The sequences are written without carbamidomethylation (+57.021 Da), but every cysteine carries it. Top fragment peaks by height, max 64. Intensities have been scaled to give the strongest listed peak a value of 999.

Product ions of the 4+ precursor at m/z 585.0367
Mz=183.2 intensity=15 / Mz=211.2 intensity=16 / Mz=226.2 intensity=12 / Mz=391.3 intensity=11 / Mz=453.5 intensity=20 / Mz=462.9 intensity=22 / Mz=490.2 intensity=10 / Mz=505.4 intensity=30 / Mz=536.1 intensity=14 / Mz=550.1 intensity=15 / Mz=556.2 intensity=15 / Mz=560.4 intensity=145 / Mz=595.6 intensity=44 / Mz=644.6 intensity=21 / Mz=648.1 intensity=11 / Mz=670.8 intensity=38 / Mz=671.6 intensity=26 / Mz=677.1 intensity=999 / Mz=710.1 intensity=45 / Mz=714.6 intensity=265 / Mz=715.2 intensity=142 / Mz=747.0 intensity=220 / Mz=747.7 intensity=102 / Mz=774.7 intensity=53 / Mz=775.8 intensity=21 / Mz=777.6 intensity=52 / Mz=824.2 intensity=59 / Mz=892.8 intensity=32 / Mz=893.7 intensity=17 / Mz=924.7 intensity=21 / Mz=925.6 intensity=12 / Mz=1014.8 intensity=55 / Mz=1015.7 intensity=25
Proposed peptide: VPLPFHVEQEAREGEEWER (0.99)
Modifications: none
Molecular formula: C104H153N29O33
Precursor mass error: -0.4 ppm
Explained intensity: 70%
Bond coverage: 9 of 18
Species: Mus musculus
Measured neutral mass: 2336.118 Da
What each peak is:
Mz=183.2 intensity=15 label=none / Mz=211.2 intensity=16 label=none / Mz=226.2 intensity=12 label=none / Mz=391.3 intensity=11 label=none / Mz=453.5 intensity=20 label=none / Mz=462.9 intensity=22 label=none / Mz=490.2 intensity=10 label=none / Mz=505.4 intensity=30 label=none / Mz=536.1 intensity=14 label=none / Mz=550.1 intensity=15 label=none / Mz=556.2 intensity=15 label=none / Mz=560.4 intensity=145 label=none / Mz=595.6 intensity=44 label=y14 3+ / Mz=644.6 intensity=21 label=y15 3+ / Mz=648.1 intensity=11 label=none / Mz=670.8 intensity=38 label=none / Mz=671.6 intensity=26 label=none / Mz=677.1 intensity=999 label=y16 3+ / Mz=710.1 intensity=45 label=y11 2+ / Mz=714.6 intensity=265 label=y17 3+ / Mz=715.2 intensity=142 label=none / Mz=747.0 intensity=220 label=y18 3+ / Mz=747.7 intensity=102 label=none / Mz=774.7 intensity=53 label=y12 2+ / Mz=775.8 intensity=21 label=none / Mz=777.6 intensity=52 label=none / Mz=824.2 intensity=59 label=y13 2+ / Mz=892.8 intensity=32 label=y14 2+ / Mz=893.7 intensity=17 label=none / Mz=924.7 intensity=21 label=b16 2+ / Mz=925.6 intensity=12 label=none / Mz=1014.8 intensity=55 label=y16 2+ / Mz=1015.7 intensity=25 label=none

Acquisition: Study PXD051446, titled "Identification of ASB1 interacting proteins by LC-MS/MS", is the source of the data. Species of origin: Mus musculus. Conditions of this sample: material: testis; treatment: anti-ASB1 immunoprecipitation; extract: immunoprecipitate, in-gel tryptic digest. Digested with trypsin. MS used: LTQ Orbitrap Velos. Fragment m/z values are accurate only to about 0.5.